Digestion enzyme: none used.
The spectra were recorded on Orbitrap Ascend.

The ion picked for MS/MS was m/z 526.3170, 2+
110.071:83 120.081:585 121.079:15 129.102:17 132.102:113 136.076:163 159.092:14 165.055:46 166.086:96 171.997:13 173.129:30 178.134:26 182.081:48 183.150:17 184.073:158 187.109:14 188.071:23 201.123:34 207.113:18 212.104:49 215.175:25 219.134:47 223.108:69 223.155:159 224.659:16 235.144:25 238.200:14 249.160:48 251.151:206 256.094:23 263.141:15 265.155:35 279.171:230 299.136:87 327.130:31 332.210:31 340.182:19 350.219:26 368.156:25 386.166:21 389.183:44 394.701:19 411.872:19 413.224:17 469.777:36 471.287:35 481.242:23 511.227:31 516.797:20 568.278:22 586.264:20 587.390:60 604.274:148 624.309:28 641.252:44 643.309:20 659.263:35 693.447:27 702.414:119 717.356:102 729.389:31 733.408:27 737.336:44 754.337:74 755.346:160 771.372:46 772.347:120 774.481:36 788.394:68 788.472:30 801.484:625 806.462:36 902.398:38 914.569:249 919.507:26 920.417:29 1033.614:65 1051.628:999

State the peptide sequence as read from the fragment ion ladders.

Neutral mass 1050.619 Da (precursor m/z 526.3170, 2+).

y ladder, read from the C-terminal end, beginning with water plus a proton (19.018):
y1 132.102: +113.084 = L/I
y2 219.134: +87.032 = S
y(n) 587.390: +368.256 = an open gap
y(n) 702.414: +115.024 = D
y(n) 801.484: +99.070 = V
y(n) 914.569: +113.085 = L/I
How far from the last y ion to MH+? 137.06 = H

b-ion ladder, read starting at the N-terminus, from a single proton (1.007):
b2 251.151: +250.144 = perhaps H + L/I (order unknown)
b3 350.219: +99.068 = V

Combined: HLVD<368.256>SL. These steps give only the mass of each gap. Each L may be isoleucine.

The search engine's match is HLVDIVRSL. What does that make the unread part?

IVR weighs 368.254, for the gap of 368.256.
The whole peptide comes to 1050.619 Da, against 1050.619 measured.

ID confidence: 99%
Peak annotations:
imm. H	110.071
y1	132.102
y2-H2O	201.123
y2	219.134
a2	223.155
b2	251.151
b3-H2O	332.210
b3	350.219
y5	587.390
y6	702.414
y7	801.484
y8	914.569
parent	1051.628